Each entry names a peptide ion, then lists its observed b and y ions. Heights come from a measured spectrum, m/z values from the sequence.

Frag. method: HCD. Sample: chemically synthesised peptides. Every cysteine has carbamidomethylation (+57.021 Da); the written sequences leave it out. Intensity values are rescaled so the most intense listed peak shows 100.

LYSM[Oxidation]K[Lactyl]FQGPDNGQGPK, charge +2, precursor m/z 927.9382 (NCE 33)
147.113	11	y1
244.166	32	y2
277.155	21	b2
301.187	51	y3
364.187	21	b3
429.246	10	y4
486.267	100	y5
511.222	6	b4
858.407	7	b6
871.396	66	y15^2

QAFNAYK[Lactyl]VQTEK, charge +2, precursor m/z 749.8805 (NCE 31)
147.113	100	y1
200.103	48	b2
276.155	32	y2
347.171	37	b3
377.203	22	y3
505.262	23	y4
604.330	29	y5
612.306	4	b10^2
676.828	7	b11^2
685.851	3	y11^2
804.446	21	y6
895.431	2	b7
967.509	24	y7
1038.547	16	y8
1152.589	20	y9

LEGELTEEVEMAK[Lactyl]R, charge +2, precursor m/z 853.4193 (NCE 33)
175.119	100	y1
243.134	38	b2
300.155	23	b3
706.355	26	y5
805.424	40	y6
934.466	53	y7
1063.509	57	y8
1129.526	32	b10
1164.557	95	y9
1277.641	50	y10
1463.705	51	y12

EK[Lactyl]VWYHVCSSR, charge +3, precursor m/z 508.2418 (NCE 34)
175.119	100	y1
330.166	13	b2
349.183	11	y3
608.282	5	y5

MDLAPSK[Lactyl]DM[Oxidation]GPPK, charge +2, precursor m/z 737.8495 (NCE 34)
147.113	7	y1
244.166	27	y2
247.075	84	b2
341.218	18	y3
360.159	64	b3
398.240	9	y4
431.196	5	b4
522.755	54	y9^2
545.275	13	y5
558.274	5	y10^2
660.302	8	y6
860.418	6	y7
947.450	18	y8
1044.503	100	y9
1115.540	18	y10

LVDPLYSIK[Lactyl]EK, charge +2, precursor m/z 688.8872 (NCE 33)
147.113	40	y1
213.160	21	b2
276.155	3	y2
328.187	12	b3
425.239	5	b4
476.271	21	y3
525.297	14	y8^2
589.356	7	y4
676.388	29	y5
839.451	100	y6
952.535	17	y7
1049.588	49	y8
1164.615	36	y9

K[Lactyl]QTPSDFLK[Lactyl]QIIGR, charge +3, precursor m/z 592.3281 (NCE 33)
175.119	57	y1
232.140	36	y2
329.182	42	b2
345.224	40	y3
393.745	12	y6^2
430.230	25	b3
458.309	45	y4
586.367	100	y5
729.341	27	b6
786.483	84	y6
876.410	19	b7
899.567	14	y7
989.494	21	b8

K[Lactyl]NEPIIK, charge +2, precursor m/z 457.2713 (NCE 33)
147.113	100	y1
260.197	71	y2
315.166	61	b2
373.281	8	y3
444.209	78	b3
470.334	88	y4
541.262	20	b4
599.376	20	y5
654.346	25	b5
713.419	69	y6
767.430	6	b6

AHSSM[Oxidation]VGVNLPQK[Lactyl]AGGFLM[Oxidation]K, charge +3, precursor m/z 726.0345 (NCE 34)
147.113	28	y1
209.103	35	b2
294.148	37	y2
296.135	7	b3
315.139	5	b6^2
343.650	37	b7^2
383.167	7	b4
393.184	5	b8^2
407.232	17	y3
450.206	9	b9^2
506.748	24	b10^2
530.203	36	b5
554.301	9	y4
582.808	71	y10^2
611.322	14	y5
629.271	46	b6
639.350	5	y11^2
668.344	59	y6
686.293	60	b7
739.381	61	y7
785.361	50	b8
899.404	100	b9
939.497	40	y8
984.500	13	y18^2
1012.488	59	b10
1067.555	16	y9
1164.608	93	y10
1237.599	11	b12

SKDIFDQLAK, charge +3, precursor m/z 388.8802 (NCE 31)
147.113	100	y1
166.084	3	b3^2
166.121	3	y3^2
216.134	12	b2
218.150	77	y2
331.161	34	b3
331.234	86	y3
353.674	7	b6^2
361.198	6	y6^2
444.245	40	b4
459.293	13	y4
574.320	60	y5
591.314	28	b5
706.341	2	b6
721.388	8	y6
834.399	3	b7

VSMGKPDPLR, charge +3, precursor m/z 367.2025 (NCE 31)
175.119	100	y1
187.108	70	b2
193.132	1	y3^2
252.136	5	b5^2
288.203	11	y2
299.171	3	y5^2
318.148	2	b3
358.176	55	b7^2
363.219	6	y6^2
375.170	1	b4
385.256	40	y3
391.730	5	y7^2
457.250	11	y8^2
500.766	23	y9^2
597.336	55	y5
725.430	1	y6
782.452	13	y7

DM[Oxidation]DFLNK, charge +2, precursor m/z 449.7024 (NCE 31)
147.113	98	y1
261.156	97	y2
261.158	97	y4^2
263.070	63	b2
374.240	55	y3
378.097	50	b3
392.189	7	y6^2
521.308	59	y4
525.165	15	b4
636.335	100	y5
638.249	8	b5
752.292	1	b6

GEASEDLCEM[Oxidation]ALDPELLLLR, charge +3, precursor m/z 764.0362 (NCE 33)
175.119	17	y1
187.071	13	b2
258.108	100	b3
288.203	10	y2
345.140	3	b4
401.287	4	y3
427.279	3	y7^2
514.371	3	y4
627.455	4	y5
853.551	16	y7
968.578	6	y8